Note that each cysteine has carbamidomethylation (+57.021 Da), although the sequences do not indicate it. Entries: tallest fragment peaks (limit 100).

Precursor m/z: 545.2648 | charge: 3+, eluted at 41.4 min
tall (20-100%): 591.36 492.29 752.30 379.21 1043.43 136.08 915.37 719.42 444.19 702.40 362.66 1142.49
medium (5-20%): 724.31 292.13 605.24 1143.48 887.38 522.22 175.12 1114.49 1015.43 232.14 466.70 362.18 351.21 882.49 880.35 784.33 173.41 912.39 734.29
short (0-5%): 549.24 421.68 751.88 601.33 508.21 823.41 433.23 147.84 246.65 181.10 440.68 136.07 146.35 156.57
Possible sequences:
#1 MDRDSFYQVIFGR | 99%
PTMs: none
Molecular formula: C73H108N20O21S
Calculated mass: 1632.7719 Da
Precursor mass error: +0.4 ppm
Matched intensity: 82%
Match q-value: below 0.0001
From protein: 5,6-dimethylbenzimidazole synthase (bluB, A0A0D8FWG3)
Taxon: Ferrimicrobium acidiphilum
Measured neutral mass: 1632.773 Da
Fragment assignments: 136.08 = Imm-Y | 175.12 = y1 | 232.14 = y2 | 246.65 = y4^2 | 292.13 = int. YQ | 362.18 = y3-17 | 379.21 = y3 | 433.23 = y7-17^2 | 492.29 = y4 | 522.22 = b8^2 | 591.36 = y5 | 605.24 = b5 | 702.40 = y6-17 | 719.42 = y6 | 724.31 = a6 | 734.29 = b6-18 | 751.88 = y12^2 | 752.30 = b6 | 882.49 = y7 | 915.37 = b7 | 1015.43 = a8 | 1043.43 = b8 | 1114.49 = a9 | 1142.49 = b9

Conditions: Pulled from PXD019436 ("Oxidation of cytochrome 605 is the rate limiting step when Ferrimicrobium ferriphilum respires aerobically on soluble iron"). The biological material was derived from Ferrimicrobium acidiphilum DSM 19497. The sample: strain: DSM 19497; material: cells. The peptides result from digestion with trypsin. Acquisition details: instrument Orbitrap Fusion, fragmentation HCD.